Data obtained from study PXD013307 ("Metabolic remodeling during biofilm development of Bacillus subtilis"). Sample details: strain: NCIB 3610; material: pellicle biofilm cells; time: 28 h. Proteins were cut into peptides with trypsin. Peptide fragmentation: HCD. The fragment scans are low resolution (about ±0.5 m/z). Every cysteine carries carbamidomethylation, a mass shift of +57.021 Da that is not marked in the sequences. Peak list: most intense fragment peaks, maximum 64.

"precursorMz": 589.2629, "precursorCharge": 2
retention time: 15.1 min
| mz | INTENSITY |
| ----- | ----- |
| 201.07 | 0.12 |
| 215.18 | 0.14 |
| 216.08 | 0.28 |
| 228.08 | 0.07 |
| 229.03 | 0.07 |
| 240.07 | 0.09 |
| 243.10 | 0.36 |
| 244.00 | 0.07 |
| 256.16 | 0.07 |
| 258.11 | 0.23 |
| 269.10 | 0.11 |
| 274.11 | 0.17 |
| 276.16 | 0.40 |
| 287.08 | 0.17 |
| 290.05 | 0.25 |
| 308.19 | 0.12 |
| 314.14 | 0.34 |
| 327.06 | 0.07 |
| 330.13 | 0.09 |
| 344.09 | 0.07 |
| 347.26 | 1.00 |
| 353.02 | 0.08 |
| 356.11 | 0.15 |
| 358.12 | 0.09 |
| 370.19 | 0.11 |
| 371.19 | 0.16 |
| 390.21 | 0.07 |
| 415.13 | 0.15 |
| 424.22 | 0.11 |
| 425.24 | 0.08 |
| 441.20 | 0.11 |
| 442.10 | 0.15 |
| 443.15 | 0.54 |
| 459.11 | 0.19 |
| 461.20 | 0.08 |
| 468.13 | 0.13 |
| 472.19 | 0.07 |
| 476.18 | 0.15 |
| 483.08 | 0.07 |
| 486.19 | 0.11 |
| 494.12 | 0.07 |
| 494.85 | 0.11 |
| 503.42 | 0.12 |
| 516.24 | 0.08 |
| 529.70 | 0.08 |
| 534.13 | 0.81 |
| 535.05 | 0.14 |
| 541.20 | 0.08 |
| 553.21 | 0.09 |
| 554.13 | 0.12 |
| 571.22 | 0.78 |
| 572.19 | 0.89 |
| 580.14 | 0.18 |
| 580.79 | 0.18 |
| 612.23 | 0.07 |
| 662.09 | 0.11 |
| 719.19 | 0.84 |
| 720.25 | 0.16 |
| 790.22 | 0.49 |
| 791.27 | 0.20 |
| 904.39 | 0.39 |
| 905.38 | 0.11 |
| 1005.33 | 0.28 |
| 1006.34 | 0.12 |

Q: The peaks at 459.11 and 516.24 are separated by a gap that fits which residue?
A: The gap amounts to 57.13; the matching residue is glycine (G) at residue mass 57.02.

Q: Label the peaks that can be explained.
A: y(4) (534.13) | y(5) +K (662.09) | y(6) +G (719.19) | y(7) +A (790.22) | y(8) +N (904.39) | y(9) +T (1005.33) | y(9)++ (503.42) | b(3) +TAT (274.11) | b(5) +NA (459.11) | b(6) +G (516.24) | y(9)-H2O++ (494.12) | y(10)-H2O++ (529.70) | b(3)-H2O (256.16) | b(5)-H2O (441.20) | b(5)-NH3 (442.10) | b(8)++ or b(4)-NH3 (371.19) | parent-H2O++ (580.14) | y(4) iso1 (535.05) | y(6) iso1 (720.25) | y(7) iso1 (791.27) | y(8) iso1 (905.38) | y(9) iso1 (1006.34)

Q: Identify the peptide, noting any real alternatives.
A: TATNAGKPEEC
P(correct): 0.99